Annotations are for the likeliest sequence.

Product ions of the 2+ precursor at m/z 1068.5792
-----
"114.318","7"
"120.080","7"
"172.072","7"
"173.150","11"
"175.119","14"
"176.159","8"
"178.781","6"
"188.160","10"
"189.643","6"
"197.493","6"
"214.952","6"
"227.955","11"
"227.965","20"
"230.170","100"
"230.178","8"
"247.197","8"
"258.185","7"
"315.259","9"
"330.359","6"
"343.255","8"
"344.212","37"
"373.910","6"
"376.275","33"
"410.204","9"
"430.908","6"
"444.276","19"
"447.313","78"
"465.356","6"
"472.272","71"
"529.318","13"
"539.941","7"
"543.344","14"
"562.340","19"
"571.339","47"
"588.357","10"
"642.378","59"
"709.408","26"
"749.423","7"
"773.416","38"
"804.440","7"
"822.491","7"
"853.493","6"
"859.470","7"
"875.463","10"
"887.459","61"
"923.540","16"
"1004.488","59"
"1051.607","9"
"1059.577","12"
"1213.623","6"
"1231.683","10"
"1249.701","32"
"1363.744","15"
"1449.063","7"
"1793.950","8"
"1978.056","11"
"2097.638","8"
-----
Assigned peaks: 230.17 -> intact tag | 447.31 -> y2+ | 472.27 -> b2+ | 887.46 -> b6+ | 642.38 -> b4+ | 571.34 -> b3+ | 773.42 -> b5+ | 344.21 -> b1+ | 376.28 -> y1+ | 1249.70 -> y9+ | 709.41 -> y4+ | 444.28 -> a2+ | 562.34 -> y3+ | 923.54 -> y6+ | 1363.74 -> y10+ | 543.34 -> a3+ | 1059.58 -> prec-H2O++ | 1231.68 -> y9-H2O+ | 1051.61 -> y7+ | 822.49 -> y5+ | 120.08 -> Imm-F | 859.47 -> a6+ | 1213.62 -> b9+
Interpretation: [+229.1629]-NQVAMNPTQTIFDAK[+229.1629]
How sure: confident
PTMs: a TMT 6/10/11-plex tag on the N-terminus and a TMT 6/10/11-plex tag on K15
Chemical formula: C88[13C]8H156N22[15N]2O28S
Monoisotopic mass: 2135.1451 Da
Mass error: -0.6 ppm
Share of listed intensity explained: 68%
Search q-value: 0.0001
Measured neutral mass: 2135.144 Da
Order taken from the database: P7-T8

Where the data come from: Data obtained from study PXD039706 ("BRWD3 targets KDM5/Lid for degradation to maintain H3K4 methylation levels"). Sample species: Drosophila melanogaster. Conditions of this sample: material: embryos; time: 18-24 h after egg laying; extract: anti-HA immunoprecipitation; mixed conditions: BRWD3-HA IP and Oregon-R control IP, 3 replicates each. The sample was digested using trypsin. Spectra were recorded on Orbitrap Fusion using HCD fragmentation.